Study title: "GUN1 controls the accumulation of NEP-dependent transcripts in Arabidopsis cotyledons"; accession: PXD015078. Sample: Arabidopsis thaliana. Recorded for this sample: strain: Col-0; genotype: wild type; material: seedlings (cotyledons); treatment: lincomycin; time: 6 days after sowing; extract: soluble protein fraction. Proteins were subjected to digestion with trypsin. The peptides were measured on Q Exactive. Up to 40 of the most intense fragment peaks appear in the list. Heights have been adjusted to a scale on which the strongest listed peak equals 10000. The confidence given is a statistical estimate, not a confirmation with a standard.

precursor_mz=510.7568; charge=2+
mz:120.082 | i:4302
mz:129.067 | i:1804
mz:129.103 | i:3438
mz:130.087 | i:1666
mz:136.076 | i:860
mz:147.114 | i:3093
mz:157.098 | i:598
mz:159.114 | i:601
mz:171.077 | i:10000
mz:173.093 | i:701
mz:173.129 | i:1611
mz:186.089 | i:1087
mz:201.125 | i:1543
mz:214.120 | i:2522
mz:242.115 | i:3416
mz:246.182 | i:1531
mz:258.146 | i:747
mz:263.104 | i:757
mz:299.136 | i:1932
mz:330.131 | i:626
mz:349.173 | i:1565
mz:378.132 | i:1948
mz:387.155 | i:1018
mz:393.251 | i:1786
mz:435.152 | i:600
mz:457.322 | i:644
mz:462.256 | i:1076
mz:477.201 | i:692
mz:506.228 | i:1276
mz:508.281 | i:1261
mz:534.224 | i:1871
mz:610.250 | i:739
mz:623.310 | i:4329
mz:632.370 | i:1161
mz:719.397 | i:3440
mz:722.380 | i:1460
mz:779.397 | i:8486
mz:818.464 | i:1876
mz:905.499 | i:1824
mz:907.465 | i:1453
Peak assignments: 120.082 is immonium F, 129.067 is GA internal, 129.103 is y1-H2O, 130.087 is y1-NH3, 147.114 is y1, 157.098 is GV internal, 171.077 is b2, 186.089 is GAG internal, 214.120 is a3, 242.115 is b3, 246.182 is y2, 263.104 is DF internal, 299.136 is b4, 330.131 is VDD internal, 378.132 is DDF internal, 387.155 is GVDD internal, 393.251 is y3, 477.201 is VDDF internal, 508.281 is y4, 610.250 is b7-H2O, 623.310 is y5, 722.380 is y6, 779.397 is y7, 907.465 is y9
Potential peptides:
1) (ac)-AGAGVDDFVK (99%)
Modifications: acetylation on the N-terminus
Theoretical neutral mass: 1019.4924 Da
Precursor mass error: +6.5 ppm
Matched intensity: 74%
Backbone bonds with an ion: 9 of 9
Residues the ladder does not order: none